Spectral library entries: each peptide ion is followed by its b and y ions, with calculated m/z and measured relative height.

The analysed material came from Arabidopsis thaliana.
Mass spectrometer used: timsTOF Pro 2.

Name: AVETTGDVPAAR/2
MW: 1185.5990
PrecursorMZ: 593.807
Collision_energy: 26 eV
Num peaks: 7
414.246 573 y4
502.251 999 b5
513.314 618 y5
685.363 443 y7
786.410 298 y8
887.458 365 y9
1016.501 359 y10

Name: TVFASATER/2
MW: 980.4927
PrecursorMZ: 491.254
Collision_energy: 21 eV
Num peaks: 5
405.209 778 y3
476.246 563 y4
563.278 860 y5
634.315 512 y6
781.384 999 y7

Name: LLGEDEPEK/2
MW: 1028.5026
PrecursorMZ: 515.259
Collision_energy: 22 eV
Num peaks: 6
284.197 706 b3
502.251 444 y4
617.278 757 y5
746.320 919 y6
803.342 999 y7
916.426 747 y8

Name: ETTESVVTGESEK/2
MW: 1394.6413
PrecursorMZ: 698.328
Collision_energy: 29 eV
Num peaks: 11
332.145 999 b3
492.230 717 y4
549.251 553 y5
647.288 914 b6
650.299 977 y6
749.368 660 y7
848.436 56 y8
904.426 390 b9
935.468 435 y9
1064.511 51 y10
1165.558 62 y11

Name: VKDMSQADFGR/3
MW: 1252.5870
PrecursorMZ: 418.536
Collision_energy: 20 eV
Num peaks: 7
343.198 459 b3
379.209 418 y3
494.236 999 y4
561.270 494 b5
565.273 343 y5
693.331 372 y6
760.366 168 b7

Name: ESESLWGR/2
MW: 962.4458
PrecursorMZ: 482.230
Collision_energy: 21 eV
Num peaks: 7
232.140 901 y2
346.124 681 b3
418.220 635 y3
531.304 612 y4
618.336 999 y5
747.378 537 y6
834.410 410 y7

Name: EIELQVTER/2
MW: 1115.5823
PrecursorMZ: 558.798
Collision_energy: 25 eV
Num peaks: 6
372.177 68 b3
405.209 999 y3
504.278 547 y4
632.336 277 y5
745.420 564 y6
874.463 435 y7

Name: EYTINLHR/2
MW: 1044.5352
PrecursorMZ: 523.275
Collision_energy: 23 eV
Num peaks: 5
312.178 725 y2
539.305 999 y4
652.389 496 y5
753.437 481 y6
871.431 659 b7

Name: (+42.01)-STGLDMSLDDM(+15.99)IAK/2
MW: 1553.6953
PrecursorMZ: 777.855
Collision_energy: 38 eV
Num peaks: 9
288.119 926 b3
401.203 992 b4
478.269 649 y4
516.230 146 b5
593.296 663 y5
708.323 999 y6
821.407 685 y7
908.439 824 y8
1154.507 518 y10

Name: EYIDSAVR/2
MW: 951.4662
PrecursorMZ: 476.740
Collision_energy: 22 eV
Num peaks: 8
274.187 293 y2
293.113 189 b2
345.224 228 y3
406.197 105 b3
432.257 440 y4
547.283 999 y5
660.367 929 y6
823.431 207 y7

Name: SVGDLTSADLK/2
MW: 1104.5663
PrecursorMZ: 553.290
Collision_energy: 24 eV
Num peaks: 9
359.156 798 b4
375.224 597 y3
472.240 999 b5
533.293 716 y5
573.288 365 b6
634.341 813 y6
747.425 432 y7
862.452 701 y8
919.473 738 y9

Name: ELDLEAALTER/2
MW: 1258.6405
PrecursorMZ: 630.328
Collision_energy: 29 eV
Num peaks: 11
358.161 317 b3
405.209 952 y3
471.245 263 b4
518.293 371 y4
589.330 904 y5
600.288 371 b5
660.367 364 y6
742.362 547 b7
789.410 999 y7
902.494 567 y8
1017.521 567 y9

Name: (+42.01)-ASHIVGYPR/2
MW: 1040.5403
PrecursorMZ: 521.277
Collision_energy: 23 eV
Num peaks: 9
338.146 834 b3
451.230 792 b4
492.257 351 y4
550.298 579 b5
591.325 861 y5
607.320 510 b6
704.409 434 y6
841.468 999 y7
928.500 427 y8

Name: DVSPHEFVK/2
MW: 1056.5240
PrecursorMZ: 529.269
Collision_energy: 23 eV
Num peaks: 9
393.250 722 y3
522.292 466 y4
536.246 506 b5
659.351 479 y5
665.289 709 b6
756.404 999 y6
812.357 61 b7
843.436 817 y7
911.426 290 b8